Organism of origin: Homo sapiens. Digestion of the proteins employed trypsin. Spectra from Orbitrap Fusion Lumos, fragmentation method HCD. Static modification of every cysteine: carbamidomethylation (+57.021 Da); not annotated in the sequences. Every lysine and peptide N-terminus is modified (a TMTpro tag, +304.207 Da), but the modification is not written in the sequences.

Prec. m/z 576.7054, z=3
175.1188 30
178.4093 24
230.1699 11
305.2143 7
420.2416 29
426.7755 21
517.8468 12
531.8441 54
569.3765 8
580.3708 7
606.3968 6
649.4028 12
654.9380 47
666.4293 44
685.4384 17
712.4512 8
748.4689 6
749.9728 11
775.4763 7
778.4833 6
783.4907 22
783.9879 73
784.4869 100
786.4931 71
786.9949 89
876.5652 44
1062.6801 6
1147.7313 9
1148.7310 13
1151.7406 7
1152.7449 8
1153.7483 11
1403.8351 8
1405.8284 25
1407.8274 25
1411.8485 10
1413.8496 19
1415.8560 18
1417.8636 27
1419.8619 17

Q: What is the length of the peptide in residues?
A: Residues: 10.

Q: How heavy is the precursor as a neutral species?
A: The value is 1727.094 Da, the product of (m/z − 1.00728) and 3.

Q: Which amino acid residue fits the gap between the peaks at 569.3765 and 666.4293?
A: The gap comes to 97.0528. The residue that fits is proline (P), residue mass 97.0528.

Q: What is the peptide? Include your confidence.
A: DKPLPPLLAR - 99%

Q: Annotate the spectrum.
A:
175.1188  y1
305.2143  tag ion
420.2416  b1
426.7755  b2++
531.8441  b4++
569.3765  y5
580.3708  b5++
649.4028  y6-NH3
654.9380  y9++
666.4293  y6
685.4384  b7++
876.5652  y8
1062.6801  b4

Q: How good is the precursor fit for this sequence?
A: The error is -0.6 ppm relative to the theoretical m/z of 576.7058.